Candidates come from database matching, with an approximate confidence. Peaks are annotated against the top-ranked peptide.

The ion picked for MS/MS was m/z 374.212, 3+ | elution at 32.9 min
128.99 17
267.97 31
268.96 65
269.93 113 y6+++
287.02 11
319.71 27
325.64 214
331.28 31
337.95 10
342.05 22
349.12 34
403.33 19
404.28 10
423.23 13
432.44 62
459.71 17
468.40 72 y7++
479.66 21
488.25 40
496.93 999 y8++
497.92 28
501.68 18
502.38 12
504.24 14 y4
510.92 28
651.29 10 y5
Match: KGQRFTVRE, 99%
Modifications: none
Elemental formula: C48H81N17O14
Calculated monoisotopic mass: 1119.6149 Da
Backbone bonds with an ion: 5 of 8
Protein's organism: Schizosaccharomyces pombe
Precursor neutral mass: 1119.614 Da

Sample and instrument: The origin of the sample is Schizosaccharomyces pombe OY26. Sample conditions: strain: oy26; material: whole cell lysate; extract: in-gel digest with GluC. The sample was digested using Glu-C. Instrument and fragmentation method: LTQ Orbitrap Elite, CID. Fragment tolerance: 0.5 m/z.